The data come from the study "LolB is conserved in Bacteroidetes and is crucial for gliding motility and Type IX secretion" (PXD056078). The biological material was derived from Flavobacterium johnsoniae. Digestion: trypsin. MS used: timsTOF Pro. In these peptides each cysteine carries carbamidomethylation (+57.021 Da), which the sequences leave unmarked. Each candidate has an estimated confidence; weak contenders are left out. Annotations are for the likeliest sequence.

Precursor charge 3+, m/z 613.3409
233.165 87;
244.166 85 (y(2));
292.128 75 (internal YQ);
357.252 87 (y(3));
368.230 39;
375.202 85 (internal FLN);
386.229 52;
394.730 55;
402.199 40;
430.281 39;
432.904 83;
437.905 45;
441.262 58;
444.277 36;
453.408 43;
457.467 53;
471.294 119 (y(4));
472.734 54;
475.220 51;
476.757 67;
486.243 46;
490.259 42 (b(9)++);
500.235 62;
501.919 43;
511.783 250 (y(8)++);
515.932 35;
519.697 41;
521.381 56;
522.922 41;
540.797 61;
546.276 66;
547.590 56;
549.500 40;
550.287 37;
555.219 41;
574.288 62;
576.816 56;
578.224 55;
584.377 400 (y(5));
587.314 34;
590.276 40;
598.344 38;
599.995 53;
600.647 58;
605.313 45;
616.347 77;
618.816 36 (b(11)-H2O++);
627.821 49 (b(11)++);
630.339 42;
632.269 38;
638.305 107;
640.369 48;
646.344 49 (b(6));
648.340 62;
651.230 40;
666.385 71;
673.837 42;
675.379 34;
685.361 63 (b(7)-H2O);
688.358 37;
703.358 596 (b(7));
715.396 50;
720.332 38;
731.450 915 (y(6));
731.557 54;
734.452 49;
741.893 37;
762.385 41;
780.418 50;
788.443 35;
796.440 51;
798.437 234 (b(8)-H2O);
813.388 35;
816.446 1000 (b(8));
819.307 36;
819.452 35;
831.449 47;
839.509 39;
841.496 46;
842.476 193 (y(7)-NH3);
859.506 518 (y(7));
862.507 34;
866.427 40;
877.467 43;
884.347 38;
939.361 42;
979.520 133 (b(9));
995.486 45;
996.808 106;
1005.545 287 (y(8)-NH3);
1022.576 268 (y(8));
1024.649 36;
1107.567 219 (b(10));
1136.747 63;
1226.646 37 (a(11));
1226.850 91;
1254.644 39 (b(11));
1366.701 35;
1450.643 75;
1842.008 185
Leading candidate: TKTDSLGIYQFLNIPK
Confidence in the match: 99%
PTMs: none
Precursor error: +1.3 ppm
Intensity explained: 59%
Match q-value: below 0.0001
From protein: Outer membrane receptor for ferrienterochelin and colicins (SAMN05444388_108106, A0A1M5RDD6)
Organism: Flavobacterium johnsoniae
Precursor neutral mass: 1837.001 Da
Order taken from the database: T1-L6, P15-K16